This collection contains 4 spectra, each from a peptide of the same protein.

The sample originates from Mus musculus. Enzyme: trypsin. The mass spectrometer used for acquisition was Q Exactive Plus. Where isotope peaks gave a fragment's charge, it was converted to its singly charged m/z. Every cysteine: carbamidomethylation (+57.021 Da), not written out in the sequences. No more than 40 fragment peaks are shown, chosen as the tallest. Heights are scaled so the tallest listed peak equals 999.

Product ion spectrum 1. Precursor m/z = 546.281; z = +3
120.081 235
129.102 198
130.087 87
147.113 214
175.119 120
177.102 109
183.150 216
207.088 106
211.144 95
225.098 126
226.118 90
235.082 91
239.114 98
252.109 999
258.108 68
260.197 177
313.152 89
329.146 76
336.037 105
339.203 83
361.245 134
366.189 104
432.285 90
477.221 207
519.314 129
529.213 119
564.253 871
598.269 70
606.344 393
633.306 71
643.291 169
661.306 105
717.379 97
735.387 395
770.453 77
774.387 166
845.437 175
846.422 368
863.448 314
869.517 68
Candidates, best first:
* HNPQSPLQESSATLK (99%)
Marked peaks:
129.102: y1-H2O+
130.087: y1-NH3+
147.113: y1+
183.150: int(PL-CO)
211.144: int(PL)
226.118: int(PQ)
235.082: b2-NH3+
239.114: b4++
252.109: b2+
258.108: int(QE)
260.197: y2+
313.152: int(PQS)
339.203: int(PLQ)
361.245: y3+
432.285: y4+
477.221: b4+
519.314: y5+
564.253: b5+
606.344: y6+
643.291: b6-H2O+
661.306: b6+
717.379: y7-H2O+
735.387: y7+
774.387: b7+
845.437: y8-H2O+
846.422: y8-NH3+
863.448: y8+

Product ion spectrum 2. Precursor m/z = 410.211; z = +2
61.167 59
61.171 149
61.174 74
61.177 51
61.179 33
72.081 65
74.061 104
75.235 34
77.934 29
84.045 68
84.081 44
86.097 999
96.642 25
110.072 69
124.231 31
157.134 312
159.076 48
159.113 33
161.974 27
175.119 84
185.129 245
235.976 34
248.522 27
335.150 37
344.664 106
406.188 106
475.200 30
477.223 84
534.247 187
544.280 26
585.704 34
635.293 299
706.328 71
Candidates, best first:
* LATGAACR (99%)
Marked peaks:
74.061: immonium T
86.097: immonium L/I
157.134: a2+
159.076: int(TG)
175.119: y1+
185.129: b2+
335.150: y2+
344.664: y7-H2O++
406.188: y3+
477.223: y4+
534.247: y5+
635.293: y6+
706.328: y7+

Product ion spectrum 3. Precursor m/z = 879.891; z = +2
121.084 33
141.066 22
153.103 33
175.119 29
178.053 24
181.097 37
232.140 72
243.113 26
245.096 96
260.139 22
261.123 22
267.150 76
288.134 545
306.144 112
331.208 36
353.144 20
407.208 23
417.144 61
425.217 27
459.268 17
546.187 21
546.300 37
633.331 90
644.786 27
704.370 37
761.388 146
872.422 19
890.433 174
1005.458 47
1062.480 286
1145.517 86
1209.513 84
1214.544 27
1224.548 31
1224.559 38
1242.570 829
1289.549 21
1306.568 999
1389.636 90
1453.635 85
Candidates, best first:
* GTFFPM[Oxidation]GDEGASSQVGR (99%)
Marked peaks:
141.066: b2-H2O+
175.119: y1+
232.140: y2+
245.096: int(PM[Oxidation])
288.134: b3-H2O+
306.144: b3+
331.208: y3+
417.144: int(PM[Oxidation]GD)
459.268: y4+
546.187: int(PM[Oxidation]GDE)
546.300: y5+
633.331: y6+
644.786: y13-H2O++
704.370: y7+
761.388: y8+
872.422: y9-H2O+
890.433: y9+
1005.458: y10+
1062.480: y11+
1145.517: y12-CH4SO+
1209.513: y12+
1242.570: y13-CH4SO+
1289.549: y13-NH3+
1306.568: y13+
1389.636: y14-CH4SO+
1453.635: y14+

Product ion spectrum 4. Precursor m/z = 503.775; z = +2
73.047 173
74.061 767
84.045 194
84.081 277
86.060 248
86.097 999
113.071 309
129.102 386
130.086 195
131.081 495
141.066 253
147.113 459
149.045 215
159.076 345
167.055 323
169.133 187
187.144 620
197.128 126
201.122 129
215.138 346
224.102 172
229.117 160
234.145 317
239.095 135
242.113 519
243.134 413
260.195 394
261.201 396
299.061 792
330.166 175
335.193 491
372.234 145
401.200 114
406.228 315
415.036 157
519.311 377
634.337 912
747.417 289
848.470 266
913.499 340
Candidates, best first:
* GTTLDLATSK (99%)
Marked peaks:
74.061: immonium T
84.081: immonium K-NH3
86.097: immonium L/I
129.102: y1-H2O+
130.086: y1-NH3+
131.081: a2+
141.066: b2-H2O+
147.113: y1+
159.076: b2+
187.144: int(TL-CO)
197.128: int(TL-H2O)
201.122: int(LD-CO)
215.138: int(TL)
229.117: int(LD)
234.145: y2+
242.113: b3-H2O+
330.166: int(TLD)
335.193: y3+
401.200: int(DLAT)
406.228: y4+
519.311: y5+
634.337: y6+
747.417: y7+
848.470: y8+

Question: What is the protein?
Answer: Protein deacetylase HDAC6 (Hdac6, Q9Z2V5).

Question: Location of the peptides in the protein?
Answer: HNPQSPLQESSATLK (17-31), LATGAACR (580-587), GTFFPMGDEGASSQVGR (676-692), GTTLDLATSK (916-925).

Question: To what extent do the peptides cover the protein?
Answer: 50 of 1149 residues (4%).